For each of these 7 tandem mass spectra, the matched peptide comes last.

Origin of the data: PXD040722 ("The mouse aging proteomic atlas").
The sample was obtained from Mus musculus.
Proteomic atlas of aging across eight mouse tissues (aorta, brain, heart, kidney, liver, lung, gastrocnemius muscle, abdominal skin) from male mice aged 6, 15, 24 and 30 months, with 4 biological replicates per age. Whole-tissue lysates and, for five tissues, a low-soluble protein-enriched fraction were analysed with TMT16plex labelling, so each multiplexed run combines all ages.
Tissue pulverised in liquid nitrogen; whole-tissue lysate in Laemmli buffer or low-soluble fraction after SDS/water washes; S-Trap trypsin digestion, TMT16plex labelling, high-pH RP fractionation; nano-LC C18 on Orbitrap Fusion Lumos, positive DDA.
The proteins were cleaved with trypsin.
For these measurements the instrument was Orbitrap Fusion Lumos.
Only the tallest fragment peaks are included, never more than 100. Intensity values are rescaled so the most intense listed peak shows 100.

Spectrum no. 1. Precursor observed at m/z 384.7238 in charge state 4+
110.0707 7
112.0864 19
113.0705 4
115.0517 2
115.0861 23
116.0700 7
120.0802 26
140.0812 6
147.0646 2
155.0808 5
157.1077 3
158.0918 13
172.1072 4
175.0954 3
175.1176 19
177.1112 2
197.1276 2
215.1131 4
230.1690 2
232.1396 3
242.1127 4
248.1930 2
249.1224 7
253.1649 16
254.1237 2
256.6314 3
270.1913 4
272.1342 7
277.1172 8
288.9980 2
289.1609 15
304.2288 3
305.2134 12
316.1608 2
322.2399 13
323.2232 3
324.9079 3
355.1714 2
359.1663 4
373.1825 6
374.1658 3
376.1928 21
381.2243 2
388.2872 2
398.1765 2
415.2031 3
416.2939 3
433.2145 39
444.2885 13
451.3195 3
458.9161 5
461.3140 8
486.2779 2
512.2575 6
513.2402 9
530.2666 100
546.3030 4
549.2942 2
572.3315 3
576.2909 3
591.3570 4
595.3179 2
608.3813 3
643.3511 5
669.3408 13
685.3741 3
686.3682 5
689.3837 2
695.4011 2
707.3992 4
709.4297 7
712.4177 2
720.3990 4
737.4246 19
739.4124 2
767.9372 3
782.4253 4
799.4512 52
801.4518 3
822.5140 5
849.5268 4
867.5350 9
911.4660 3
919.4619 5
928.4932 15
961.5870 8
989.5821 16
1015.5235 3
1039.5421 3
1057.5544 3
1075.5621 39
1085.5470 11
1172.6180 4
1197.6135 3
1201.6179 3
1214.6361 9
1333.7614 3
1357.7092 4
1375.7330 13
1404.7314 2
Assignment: (tmtpro)-RFELRPGSGGR (prob. 0.99)
Modifications: a TMTpro tag on the N-terminus
Calculated mass: 1534.8653 Da
Bond coverage: 10 of 10
Precursor neutral mass: 1534.866 Da
Order not fixed by the main ion series: none
Interpreted peaks:
112.0864,imm R-NH3
120.0802,imm F
155.0808,internal PG
157.1077,y_1-H2O
158.0918,y_1-NH3
175.1176,y_1
215.1131,y_2-NH3
232.1396,y_2
242.1127,internal PGS
249.1224,internal FE-CO
256.6314,y_6-H2O(2+)
270.1913,internal LR
272.1342,y_3-NH3
277.1172,internal FE
289.1609,y_3
305.2134,intact tag
359.1663,y_4-NH3
376.1928,y_4
415.2031,y_5-H2O
433.2145,y_5
461.3140,b_1
512.2575,y_6-H2O
513.2402,y_6-NH3
530.2666,y_6
546.3030,internal FELR
572.3315,b_7-NH3(2+)
591.3570,b_2-NH3
608.3813,b_2
669.3408,y_7-NH3
686.3682,y_7
709.4297,a_3
720.3990,b_3-NH3
737.4246,b_3
782.4253,y_8-NH3
799.4512,y_8
911.4660,y_9-NH3
928.4932,y_9
989.5821,b_5-NH3
1057.5544,y_10-H2O
1075.5621,y_10

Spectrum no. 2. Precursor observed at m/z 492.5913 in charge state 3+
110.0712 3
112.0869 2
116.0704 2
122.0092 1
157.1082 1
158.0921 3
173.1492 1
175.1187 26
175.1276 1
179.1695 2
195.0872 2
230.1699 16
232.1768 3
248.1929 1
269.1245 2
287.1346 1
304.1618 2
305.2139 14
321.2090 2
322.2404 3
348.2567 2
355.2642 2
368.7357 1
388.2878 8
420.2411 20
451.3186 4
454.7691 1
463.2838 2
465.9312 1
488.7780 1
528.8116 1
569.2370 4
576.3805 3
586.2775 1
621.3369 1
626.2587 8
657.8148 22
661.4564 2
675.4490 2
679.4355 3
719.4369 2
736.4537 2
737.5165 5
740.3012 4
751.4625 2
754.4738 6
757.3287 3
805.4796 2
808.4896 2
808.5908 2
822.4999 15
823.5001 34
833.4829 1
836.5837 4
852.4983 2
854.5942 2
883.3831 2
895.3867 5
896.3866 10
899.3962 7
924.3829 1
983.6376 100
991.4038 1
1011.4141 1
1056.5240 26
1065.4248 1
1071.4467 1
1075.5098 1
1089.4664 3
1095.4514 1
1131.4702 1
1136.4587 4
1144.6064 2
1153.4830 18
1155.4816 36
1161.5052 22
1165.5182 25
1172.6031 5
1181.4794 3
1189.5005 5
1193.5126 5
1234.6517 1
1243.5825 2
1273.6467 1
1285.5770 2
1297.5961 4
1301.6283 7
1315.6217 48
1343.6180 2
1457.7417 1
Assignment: [+304.2071]-DC[+45.9877]GNK[+304.2071]ER (prob. 0.90)
Precursor neutral mass: 1474.752 Da
Interpreted peaks:
112.0869,imm R-NH3
157.1082,y_1-H2O
158.0921,y_1-NH3
175.1187,y_1
287.1346,y_2-NH3
304.1618,y_2
305.2139,intact tag
368.7357,y_3(2+)
420.2411,b_1
569.2370,b_2
626.2587,b_3
719.4369,y_3-NH3
740.3012,b_4
833.4829,y_4-NH3
1056.5240,y_6
1144.6064,a_5
1172.6031,b_5

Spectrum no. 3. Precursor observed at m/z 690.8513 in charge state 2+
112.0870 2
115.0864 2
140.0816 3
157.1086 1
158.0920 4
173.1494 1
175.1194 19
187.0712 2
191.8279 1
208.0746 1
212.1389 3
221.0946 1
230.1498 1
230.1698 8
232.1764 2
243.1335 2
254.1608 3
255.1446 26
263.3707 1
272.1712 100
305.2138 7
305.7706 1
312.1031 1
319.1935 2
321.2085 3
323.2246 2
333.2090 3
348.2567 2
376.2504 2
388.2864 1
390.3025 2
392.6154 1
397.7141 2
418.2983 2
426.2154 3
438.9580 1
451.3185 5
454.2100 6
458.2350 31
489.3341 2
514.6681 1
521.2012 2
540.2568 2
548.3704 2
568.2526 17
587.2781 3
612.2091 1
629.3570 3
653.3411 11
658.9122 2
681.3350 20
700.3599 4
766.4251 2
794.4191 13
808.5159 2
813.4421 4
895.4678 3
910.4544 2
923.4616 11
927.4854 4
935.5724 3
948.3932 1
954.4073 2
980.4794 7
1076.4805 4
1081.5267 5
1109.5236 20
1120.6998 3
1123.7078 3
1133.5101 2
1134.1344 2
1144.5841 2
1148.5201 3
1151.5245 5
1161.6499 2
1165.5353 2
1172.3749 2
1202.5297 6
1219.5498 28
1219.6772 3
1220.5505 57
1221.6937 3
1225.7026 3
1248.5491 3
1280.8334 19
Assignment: [+304.2071]-C[+45.9877]NILEGEPR (prob. 0.90)
Precursor neutral mass: 1379.688 Da
Interpreted peaks:
112.0870,imm R-NH3
157.1086,y_1-H2O
158.0920,y_1-NH3
175.1194,y_1
187.0712,internal EG
243.1335,internal LE
254.1608,y_2-H2O
255.1446,y_2-NH3
272.1712,y_2
305.2138,intact tag
426.2154,a_1
454.2100,b_1
458.2350,y_4
540.2568,a_2
568.2526,b_2
587.2781,y_5
653.3411,a_3
681.3350,b_3
700.3599,y_6
766.4251,a_4
794.4191,b_4
813.4421,y_7
895.4678,a_5
910.4544,y_8-NH3
923.4616,b_5
927.4854,y_8
980.4794,b_6
1081.5267,a_7
1109.5236,b_7

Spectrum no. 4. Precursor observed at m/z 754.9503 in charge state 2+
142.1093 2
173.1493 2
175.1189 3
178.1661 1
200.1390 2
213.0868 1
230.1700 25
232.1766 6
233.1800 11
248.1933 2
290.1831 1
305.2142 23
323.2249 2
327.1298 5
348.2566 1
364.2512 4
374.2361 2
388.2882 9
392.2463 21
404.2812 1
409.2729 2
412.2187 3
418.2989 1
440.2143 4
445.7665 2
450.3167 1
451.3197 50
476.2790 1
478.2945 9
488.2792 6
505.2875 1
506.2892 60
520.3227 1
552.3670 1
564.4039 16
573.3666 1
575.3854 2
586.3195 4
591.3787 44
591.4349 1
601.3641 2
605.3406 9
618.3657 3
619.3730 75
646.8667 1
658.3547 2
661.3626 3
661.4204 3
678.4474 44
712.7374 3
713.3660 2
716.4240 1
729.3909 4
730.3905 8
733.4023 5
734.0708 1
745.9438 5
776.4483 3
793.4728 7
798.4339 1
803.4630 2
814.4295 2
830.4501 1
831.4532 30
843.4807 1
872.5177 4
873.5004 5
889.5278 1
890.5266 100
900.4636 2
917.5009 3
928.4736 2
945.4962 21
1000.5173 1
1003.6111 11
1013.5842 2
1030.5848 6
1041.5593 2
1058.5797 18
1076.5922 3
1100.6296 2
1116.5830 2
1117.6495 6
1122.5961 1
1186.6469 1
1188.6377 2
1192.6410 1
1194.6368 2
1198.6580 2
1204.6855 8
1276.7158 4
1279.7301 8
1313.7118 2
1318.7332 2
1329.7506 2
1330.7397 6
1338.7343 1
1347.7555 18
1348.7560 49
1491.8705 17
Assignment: (tmtpro)-SNLPDNLK(tmtpro) (prob. 0.99)
Modifications: a TMTpro tag on the N-terminus and a TMTpro tag on K8
Calculated mass: 1507.8855 Da
Bond coverage: 7 of 7
Precursor neutral mass: 1507.886 Da
Order not fixed by the main ion series: none
Interpreted peaks:
213.0868,internal PD
305.2142,intact tag
327.1298,internal PDN
364.2512,a_1
392.2463,b_1
440.2143,internal NLPD
445.7665,y_5(2+)
451.3197,y_1
478.2945,a_2
488.2792,b_2-H2O
506.2892,b_2
564.4039,y_2
591.3787,a_3
601.3641,b_3-H2O
619.3730,b_3
661.4204,y_3-NH3
678.4474,y_3
716.4240,b_4
745.9438,precursor-H2O(2+)
776.4483,y_4-NH3
793.4728,y_4
803.4630,a_5
814.4295,b_5-NH3
831.4532,b_5
872.5177,y_5-H2O
873.5004,y_5-NH3
890.5266,y_5
917.5009,a_6
928.4736,b_6-NH3
945.4962,b_6
1003.6111,y_6
1030.5848,a_7
1041.5593,b_7-NH3
1058.5797,b_7
1100.6296,y_7-NH3
1117.6495,y_7

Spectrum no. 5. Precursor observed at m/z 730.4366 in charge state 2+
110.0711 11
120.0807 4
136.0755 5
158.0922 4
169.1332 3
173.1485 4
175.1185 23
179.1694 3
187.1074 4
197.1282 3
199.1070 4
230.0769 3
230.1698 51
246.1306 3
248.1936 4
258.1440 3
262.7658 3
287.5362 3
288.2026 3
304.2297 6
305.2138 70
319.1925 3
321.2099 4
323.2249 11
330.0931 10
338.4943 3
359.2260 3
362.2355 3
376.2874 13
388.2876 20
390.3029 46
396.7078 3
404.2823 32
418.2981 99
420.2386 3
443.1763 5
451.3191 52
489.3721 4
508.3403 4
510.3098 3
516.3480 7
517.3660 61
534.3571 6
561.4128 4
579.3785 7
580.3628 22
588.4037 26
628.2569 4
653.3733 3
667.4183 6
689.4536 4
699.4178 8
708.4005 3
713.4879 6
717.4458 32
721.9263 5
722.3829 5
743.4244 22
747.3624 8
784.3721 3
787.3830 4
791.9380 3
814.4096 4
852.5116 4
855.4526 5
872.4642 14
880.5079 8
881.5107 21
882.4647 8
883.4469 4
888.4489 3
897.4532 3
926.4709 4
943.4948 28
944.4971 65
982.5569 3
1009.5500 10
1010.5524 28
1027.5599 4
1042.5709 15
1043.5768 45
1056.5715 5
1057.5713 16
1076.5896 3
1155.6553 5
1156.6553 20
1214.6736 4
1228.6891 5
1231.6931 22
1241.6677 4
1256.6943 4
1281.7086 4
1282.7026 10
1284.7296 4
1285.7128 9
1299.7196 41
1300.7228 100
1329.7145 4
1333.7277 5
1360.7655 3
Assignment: (tmtpro)-IVAEYEK(tmtpro) (prob. 0.99)
Modifications: a TMTpro tag on the N-terminus and a TMTpro tag on K7
Calculated mass: 1458.8579 Da
Bond coverage: 6 of 6
Precursor neutral mass: 1458.859 Da
Order not fixed by the main ion series: none
Interpreted peaks:
136.0755,imm Y
305.2138,intact tag
390.3029,a_1
418.2981,b_1
451.3191,y_1
489.3721,a_2
517.3660,b_2
580.3628,y_2
588.4037,b_3
689.4536,a_4
717.4458,b_4
721.9263,precursor-NH3(2+)
743.4244,y_3
852.5116,a_5
872.4642,y_4
880.5079,b_5
926.4709,y_5-NH3
943.4948,y_5
1009.5500,b_6
1042.5709,y_6

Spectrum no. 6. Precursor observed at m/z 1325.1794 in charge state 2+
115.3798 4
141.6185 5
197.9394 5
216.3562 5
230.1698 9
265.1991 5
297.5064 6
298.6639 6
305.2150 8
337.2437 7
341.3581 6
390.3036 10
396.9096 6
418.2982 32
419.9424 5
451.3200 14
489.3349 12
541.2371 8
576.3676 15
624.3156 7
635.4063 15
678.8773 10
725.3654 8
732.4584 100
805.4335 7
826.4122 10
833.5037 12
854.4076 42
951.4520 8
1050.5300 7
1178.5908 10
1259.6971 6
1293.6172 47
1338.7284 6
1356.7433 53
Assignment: [+304.2071]-IASC[+45.9877]EPVQDPPNSQTPPSK[+304.2071] (prob. 0.90)
Precursor neutral mass: 2648.344 Da
Interpreted peaks:
305.2150,intact tag
390.3036,a_1
418.2982,b_1
451.3200,y_1
489.3349,b_2
576.3676,b_3
635.4063,y_3
678.8773,y_10(2+)
725.3654,b_4
732.4584,y_4
826.4122,a_5
833.5037,y_5
854.4076,b_5
951.4520,b_6
1050.5300,b_7
1178.5908,b_8
1259.6971,y_9
1293.6172,b_9
1338.7284,y_10-H2O
1356.7433,y_10

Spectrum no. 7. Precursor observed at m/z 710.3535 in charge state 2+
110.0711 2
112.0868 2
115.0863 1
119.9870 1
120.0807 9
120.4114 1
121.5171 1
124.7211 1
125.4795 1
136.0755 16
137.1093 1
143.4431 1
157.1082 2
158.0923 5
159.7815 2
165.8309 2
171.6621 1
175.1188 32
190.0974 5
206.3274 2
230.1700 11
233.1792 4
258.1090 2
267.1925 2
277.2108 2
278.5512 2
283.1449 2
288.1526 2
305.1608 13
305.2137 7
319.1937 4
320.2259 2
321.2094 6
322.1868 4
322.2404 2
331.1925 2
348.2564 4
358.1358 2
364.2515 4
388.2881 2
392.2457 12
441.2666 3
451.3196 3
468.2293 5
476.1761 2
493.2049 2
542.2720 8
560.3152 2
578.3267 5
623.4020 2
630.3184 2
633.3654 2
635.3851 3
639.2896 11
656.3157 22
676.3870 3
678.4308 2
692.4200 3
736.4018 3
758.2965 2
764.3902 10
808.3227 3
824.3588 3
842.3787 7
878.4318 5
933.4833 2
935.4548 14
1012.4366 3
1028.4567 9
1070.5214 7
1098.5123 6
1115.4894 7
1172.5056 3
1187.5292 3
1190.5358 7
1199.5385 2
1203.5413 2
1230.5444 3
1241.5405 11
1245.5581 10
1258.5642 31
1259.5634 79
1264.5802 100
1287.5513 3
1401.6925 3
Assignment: (tmtpro)-SWGENGYFR (prob. 0.99)
Modifications: a TMTpro tag on the N-terminus
Calculated mass: 1418.6904 Da
Bond coverage: 7 of 8
Precursor neutral mass: 1418.692 Da
Order not fixed by the main ion series: G3-E4
Interpreted peaks:
112.0868,imm R-NH3
120.0807,imm F
136.0755,imm Y
157.1082,y_1-H2O
158.0923,y_1-NH3
175.1188,y_1
305.1608,y_2-NH3
305.2137,intact tag
322.1868,y_2
358.1358,internal GENG
364.2515,a_1
392.2457,b_1
542.2720,y_4
560.3152,b_2-H2O
578.3267,b_2
639.2896,y_5-NH3
656.3157,y_5
764.3902,b_4
842.3787,y_7
878.4318,b_5
935.4548,b_6
1028.4567,y_8
1070.5214,a_7
1098.5123,b_7